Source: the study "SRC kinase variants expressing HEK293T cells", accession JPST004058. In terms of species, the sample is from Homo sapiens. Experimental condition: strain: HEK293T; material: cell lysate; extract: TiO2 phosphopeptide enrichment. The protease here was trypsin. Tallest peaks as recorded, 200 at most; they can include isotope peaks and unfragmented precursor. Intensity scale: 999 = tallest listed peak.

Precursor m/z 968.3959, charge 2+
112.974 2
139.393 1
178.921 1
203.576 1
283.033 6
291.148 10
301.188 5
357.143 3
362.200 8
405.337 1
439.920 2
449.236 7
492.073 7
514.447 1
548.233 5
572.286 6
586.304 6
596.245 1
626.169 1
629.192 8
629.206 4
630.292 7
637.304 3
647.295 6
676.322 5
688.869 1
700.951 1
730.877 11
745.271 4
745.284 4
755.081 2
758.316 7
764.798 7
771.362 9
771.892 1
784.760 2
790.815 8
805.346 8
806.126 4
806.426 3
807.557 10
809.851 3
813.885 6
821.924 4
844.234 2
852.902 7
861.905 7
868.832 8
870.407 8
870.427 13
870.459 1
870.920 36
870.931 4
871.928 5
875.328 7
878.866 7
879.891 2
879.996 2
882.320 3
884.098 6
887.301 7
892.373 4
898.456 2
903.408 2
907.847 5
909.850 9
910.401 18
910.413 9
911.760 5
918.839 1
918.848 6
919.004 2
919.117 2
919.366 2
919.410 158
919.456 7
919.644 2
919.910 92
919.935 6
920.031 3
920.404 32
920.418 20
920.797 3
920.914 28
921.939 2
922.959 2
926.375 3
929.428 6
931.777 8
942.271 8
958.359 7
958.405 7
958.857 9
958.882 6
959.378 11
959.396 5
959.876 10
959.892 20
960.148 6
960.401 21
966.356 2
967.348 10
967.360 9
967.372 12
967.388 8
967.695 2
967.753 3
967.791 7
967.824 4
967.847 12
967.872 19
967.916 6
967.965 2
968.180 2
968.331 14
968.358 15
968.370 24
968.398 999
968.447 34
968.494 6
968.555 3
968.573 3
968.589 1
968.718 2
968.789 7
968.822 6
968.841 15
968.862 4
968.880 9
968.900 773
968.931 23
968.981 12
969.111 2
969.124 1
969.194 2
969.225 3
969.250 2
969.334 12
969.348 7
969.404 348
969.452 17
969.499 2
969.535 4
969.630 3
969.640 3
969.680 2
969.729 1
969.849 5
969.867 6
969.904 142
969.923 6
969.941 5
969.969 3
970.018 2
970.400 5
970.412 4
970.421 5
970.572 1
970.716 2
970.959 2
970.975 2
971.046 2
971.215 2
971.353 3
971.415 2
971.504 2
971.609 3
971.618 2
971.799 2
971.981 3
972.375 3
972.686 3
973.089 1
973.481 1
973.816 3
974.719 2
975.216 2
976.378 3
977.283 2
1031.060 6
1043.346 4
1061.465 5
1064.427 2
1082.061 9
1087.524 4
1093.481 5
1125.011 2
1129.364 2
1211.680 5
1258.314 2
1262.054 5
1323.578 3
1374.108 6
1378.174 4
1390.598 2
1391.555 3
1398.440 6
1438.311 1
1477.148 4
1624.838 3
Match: not identified
Precursor neutral mass: 1934.777 Da